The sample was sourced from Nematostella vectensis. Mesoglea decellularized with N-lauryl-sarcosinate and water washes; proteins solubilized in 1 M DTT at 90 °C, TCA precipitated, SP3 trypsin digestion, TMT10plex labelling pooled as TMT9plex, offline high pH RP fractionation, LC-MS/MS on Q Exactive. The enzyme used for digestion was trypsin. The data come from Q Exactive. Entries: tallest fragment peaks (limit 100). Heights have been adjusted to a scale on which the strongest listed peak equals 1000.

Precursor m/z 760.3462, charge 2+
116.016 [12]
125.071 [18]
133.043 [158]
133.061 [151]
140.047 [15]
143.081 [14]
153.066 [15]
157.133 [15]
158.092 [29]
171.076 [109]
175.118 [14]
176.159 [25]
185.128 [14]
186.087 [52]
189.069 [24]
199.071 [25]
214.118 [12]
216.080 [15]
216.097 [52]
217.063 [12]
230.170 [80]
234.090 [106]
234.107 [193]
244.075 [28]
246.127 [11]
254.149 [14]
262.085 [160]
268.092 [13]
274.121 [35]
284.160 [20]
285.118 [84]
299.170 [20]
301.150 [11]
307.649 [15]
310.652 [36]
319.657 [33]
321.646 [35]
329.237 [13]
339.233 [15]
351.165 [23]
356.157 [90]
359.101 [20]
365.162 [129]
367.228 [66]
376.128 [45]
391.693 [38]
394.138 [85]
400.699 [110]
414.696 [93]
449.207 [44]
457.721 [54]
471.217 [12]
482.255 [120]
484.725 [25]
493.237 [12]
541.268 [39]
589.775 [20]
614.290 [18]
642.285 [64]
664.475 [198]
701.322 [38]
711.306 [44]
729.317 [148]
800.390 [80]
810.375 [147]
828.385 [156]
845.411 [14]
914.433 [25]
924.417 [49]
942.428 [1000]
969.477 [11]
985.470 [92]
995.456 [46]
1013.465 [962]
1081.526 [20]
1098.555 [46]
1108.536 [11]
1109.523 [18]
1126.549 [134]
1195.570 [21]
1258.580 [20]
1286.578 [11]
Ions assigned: {"C(cam) immonium": 133.043, "y(1)": 133.061, "internal AL-CO": 157.133, "internal NA-CO": 158.092, "internal AL": 185.128, "internal NA": 186.087, "internal VN": 214.118, "y(2)-H2O": 216.097, "tag ion": 230.170, "internal C(+57.02)T-CO": 234.090, "y(2)": 234.107, "internal C(+57.02)T-H2O": 244.075, "internal LC(+57.02)-CO": 246.127, "internal C(+57.02)T": 262.085, "internal LC(+57.02)": 274.121, "internal NAL": 299.170, "internal SVN": 301.150, "a(1)": 339.233, "b(1)": 367.228, "y(3)-H2O": 376.128, "y(3)": 394.138, "b(5)^2+": 414.696, "b(2)": 482.255, "a(3)": 614.290, "b(3)": 642.285, "a(4)": 701.322, "b(4)-H2O": 711.306, "b(4)": 729.317, "a(5)": 800.390, "b(5)-H2O": 810.375, "b(5)": 828.385, "a(6)": 914.433, "b(6)-H2O": 924.417, "b(6)": 942.428, "a(7)": 985.470, "b(7)-H2O": 995.456, "b(7)": 1013.465, "a(8)": 1098.555, "b(8)-H2O": 1108.536, "b(8)-NH3": 1109.523, "b(8)": 1126.549, "a(9)": 1258.580, "b(9)": 1286.578}
Possible sequences:
1) (+229.16)-HDC(+57.02)SVNALC(+57.02)TN - near certain, 99%
Modified residues: a TMT 6/10/11-plex tag on the N-terminus, carbamidomethylation on C3 and carbamidomethylation on C9; Error: +1.3 ppm; Explained intensity: 76%; Backbone bonds with an ion: 10 of 10; Protein match: EGF-like domain-containing protein (NEMVEDRAFT_v1g80370, A7RGE4); Position in protein: 425-435; Protein's organism: Nematostella vectensis; Peptide ends: one end was not made by the enzyme; Order not shown by the fragments: none